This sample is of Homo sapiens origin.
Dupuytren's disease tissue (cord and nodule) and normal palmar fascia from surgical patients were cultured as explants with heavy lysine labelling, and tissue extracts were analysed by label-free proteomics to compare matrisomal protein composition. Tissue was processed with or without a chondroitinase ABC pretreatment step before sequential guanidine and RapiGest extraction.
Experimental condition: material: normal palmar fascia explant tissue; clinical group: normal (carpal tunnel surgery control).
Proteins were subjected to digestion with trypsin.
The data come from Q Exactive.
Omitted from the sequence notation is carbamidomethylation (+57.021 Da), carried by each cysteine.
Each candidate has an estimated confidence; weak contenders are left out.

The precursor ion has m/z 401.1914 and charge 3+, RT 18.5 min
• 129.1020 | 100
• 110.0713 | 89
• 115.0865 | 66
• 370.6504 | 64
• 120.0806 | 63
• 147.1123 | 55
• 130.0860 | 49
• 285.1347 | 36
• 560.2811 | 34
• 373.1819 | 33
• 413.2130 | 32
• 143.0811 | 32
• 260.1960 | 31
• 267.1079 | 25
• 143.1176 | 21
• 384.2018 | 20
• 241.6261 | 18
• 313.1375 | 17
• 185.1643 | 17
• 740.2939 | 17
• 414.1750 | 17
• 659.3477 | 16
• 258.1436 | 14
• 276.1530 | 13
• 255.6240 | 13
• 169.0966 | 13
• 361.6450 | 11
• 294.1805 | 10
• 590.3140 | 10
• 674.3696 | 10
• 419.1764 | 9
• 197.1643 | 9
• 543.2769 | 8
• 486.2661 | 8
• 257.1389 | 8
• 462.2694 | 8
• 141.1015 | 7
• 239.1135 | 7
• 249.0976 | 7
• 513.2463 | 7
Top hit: RTDHDDPAFK
Certainty: secure
Mods: none; Chemical formula: C51H76N16O18; Theoretical neutral mass: 1200.5523 Da; Precursor mass error: +0.0 ppm; Matched intensity: 54%; Backbone bonds with an ion: 7 of 9; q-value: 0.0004; Protein: Cartilage intermediate layer protein 2 (CILP2, Q8IUL8); Species: Homo sapiens; Neutral mass: 1200.552 Da
Fragment assignments:
ion	m/z
y1-H2O	129.1020
immonium H	110.0713
b6²⁺	370.6504
immonium F	120.0806
y1	147.1123
y1-NH3	130.0860
b3	373.1819
b5²⁺	313.1375
b6	740.2939
b4²⁺	255.6240
int(PA)	169.0966
b6-H2O²⁺	361.6450
y2	294.1805
b7²⁺	419.1764
y4	462.2694
int(PA-CO)	141.1015